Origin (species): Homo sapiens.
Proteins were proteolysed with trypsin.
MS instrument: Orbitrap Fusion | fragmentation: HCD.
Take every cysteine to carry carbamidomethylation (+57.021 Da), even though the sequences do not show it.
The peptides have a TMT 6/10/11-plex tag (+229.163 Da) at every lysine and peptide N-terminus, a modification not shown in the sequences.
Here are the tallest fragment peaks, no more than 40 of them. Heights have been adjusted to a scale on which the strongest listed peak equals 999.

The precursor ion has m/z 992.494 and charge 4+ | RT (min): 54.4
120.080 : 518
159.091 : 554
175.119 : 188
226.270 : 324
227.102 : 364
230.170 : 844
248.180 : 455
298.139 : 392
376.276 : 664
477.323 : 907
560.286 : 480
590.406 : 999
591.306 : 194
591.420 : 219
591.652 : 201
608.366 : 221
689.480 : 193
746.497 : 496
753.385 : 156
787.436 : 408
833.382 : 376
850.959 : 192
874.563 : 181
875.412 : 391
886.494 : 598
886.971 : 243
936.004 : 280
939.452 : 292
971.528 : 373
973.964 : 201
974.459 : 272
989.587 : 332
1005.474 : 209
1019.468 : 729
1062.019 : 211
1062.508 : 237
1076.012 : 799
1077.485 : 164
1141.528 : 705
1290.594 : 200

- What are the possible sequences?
  SAGDGTDWEKEDQCLMPEAWNVDQGVITK
Confidence in the match: firm

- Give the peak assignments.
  [(159.091, "immonium W"), (227.102, "int. PE"), (230.170, "cleaved tag"), (298.139, "int. PEA"), (376.276, "y1"), (477.323, "y2"), (560.286, "b4"), (590.406, "y3"), (689.480, "y4"), (746.497, "y5"), (753.385, "b10^2"), (833.382, "b7"), (874.563, "y6"), (875.412, "b12^2"), (939.452, "b13^2"), (989.587, "y7"), (1019.468, "b8"), (1076.012, "b15^2"), (1141.528, "b16^2")]

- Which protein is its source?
  Striatin (STRN, O43815), residues 303 to 331.